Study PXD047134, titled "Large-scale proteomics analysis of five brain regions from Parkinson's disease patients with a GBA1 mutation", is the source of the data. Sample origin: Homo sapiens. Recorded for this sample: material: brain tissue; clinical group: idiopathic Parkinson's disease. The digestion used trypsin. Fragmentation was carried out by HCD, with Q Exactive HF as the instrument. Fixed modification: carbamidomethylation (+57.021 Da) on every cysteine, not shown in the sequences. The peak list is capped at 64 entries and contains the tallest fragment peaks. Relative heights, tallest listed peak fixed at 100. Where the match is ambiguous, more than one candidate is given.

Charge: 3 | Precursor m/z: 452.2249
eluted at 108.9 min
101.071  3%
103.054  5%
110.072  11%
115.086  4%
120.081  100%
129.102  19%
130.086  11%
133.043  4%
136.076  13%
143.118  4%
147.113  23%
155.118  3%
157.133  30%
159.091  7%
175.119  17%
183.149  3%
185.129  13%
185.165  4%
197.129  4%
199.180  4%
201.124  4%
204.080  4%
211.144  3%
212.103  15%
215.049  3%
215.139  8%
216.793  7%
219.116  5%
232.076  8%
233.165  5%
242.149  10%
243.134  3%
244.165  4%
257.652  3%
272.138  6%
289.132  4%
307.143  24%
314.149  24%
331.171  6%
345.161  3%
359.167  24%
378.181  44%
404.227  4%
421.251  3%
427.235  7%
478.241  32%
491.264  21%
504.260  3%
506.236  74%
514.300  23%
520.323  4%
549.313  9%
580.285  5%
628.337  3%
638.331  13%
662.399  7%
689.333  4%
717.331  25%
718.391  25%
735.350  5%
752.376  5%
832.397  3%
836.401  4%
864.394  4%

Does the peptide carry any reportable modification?
None to report.

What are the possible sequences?
RDSFPNFLACK
Confidence: 0.99

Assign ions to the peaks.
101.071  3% [n/a]
103.054  5% [n/a]
110.072  11% [n/a]
115.086  4% [n/a]
120.081  100% [imm(F)]
129.102  19% [y1-H2O]
130.086  11% [y1-NH3]
133.043  4% [imm(C(cam))]
136.076  13% [n/a]
143.118  4% [n/a]
147.113  23% [y1]
155.118  3% [n/a]
157.133  30% [internal LA-CO]
159.091  7% [n/a]
175.119  17% [n/a]
183.149  3% [n/a]
185.129  13% [internal LA]
185.165  4% [n/a]
197.129  4% [n/a]
199.180  4% [n/a]
201.124  4% [n/a]
204.080  4% [internal AC-CO]
211.144  3% [n/a]
212.103  15% [internal PN]
215.049  3% [n/a]
215.139  8% [n/a]
216.793  7% [n/a]
219.116  5% [n/a]
232.076  8% [internal AC]
233.165  5% [n/a]
242.149  10% [n/a]
243.134  3% [n/a]
244.165  4% [n/a]
257.652  3% [n/a]
272.138  6% [b2]
289.132  4% [y2-H2O]
307.143  24% [y2]
314.149  24% [n/a]
331.171  6% [a3]
345.161  3% [internal LAC]
359.167  24% [b3]
378.181  44% [y3]
404.227  4% [n/a]
421.251  3% [n/a]
427.235  7% [n/a]
478.241  32% [a4]
491.264  21% [y4]
504.260  3% [n/a]
506.236  74% [b4]
514.300  23% [n/a]
520.323  4% [n/a]
549.313  9% [n/a]
580.285  5% [n/a]
628.337  3% [n/a]
638.331  13% [y5]
662.399  7% [n/a]
689.333  4% [a6]
717.331  25% [b6]
718.391  25% [n/a]
735.350  5% [y6-NH3]
752.376  5% [y6]
832.397  3% [y7-NH3]
836.401  4% [a7]
864.394  4% [b7]

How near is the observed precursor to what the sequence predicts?
The deviation from the calculated m/z of 452.2239 is +2.1 ppm.

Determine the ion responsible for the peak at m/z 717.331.
It is b6 at m/z 717.331: the first 6 residues (RDSFPN), charge 1+.